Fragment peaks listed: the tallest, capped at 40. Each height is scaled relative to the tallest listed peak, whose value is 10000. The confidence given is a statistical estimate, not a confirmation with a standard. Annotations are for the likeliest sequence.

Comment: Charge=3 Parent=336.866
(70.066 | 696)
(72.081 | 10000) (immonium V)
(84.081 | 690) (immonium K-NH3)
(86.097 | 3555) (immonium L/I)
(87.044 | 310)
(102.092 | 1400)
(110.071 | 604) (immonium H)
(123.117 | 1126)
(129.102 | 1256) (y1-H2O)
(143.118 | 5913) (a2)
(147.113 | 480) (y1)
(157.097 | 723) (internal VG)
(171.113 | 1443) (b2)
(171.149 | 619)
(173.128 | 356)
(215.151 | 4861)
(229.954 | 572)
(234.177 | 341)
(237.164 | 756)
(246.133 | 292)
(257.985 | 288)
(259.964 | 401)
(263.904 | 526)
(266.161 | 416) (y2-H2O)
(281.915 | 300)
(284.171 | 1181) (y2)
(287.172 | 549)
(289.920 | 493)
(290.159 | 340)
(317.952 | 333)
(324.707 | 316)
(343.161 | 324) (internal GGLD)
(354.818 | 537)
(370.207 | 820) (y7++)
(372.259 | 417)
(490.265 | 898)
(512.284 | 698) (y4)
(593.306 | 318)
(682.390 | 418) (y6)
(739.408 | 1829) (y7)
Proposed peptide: AVVGGLDIHK (0.99)
Mods: none | Elemental formula: C45H77N13O13 | Matched intensity: 64% | Protein's organism: Homo sapiens | Neutral mass: 1007.576 Da

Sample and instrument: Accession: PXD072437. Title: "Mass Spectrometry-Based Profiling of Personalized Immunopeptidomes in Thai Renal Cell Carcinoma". The sample is from Homo sapiens. Experimental condition: material: kidney tumour tissue; clinical group: renal cell carcinoma; extract: HLA class I immunopeptides (W6/32 immunoprecipitation); fraction: 1. Data were acquired on peptides that had not been treated with a protease. The mass spectrometer was Q Exactive HF.